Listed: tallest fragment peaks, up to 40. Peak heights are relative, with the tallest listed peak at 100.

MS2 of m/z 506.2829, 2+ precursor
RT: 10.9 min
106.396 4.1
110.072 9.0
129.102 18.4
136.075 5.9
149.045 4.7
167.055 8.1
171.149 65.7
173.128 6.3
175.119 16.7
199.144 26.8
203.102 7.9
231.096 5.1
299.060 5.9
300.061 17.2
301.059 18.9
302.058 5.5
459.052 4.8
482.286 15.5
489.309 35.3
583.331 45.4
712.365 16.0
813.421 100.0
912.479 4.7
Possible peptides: {"VVTETGLHR": 0.99}
Mods: none
Chemical formula: C43H74N14O14
Calculated mass: 1010.5509 Da
Precursor mass error: +0.3 ppm
Intensity explained: 70%
Bonds covered: 6 of 8
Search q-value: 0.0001
Precursor neutral mass: 1010.551 Da
What each peak is: 110.072 -> immonium H | 171.149 -> a2 | 175.119 -> y1 | 199.144 -> b2 | 203.102 -> int. TE-CO | 231.096 -> int. TE | 482.286 -> y4 | 583.331 -> y5 | 712.365 -> y6 | 813.421 -> y7 | 912.479 -> y8

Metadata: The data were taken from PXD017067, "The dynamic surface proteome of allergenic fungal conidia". Digestion of the proteins employed trypsin. Which instrument? Q Exactive.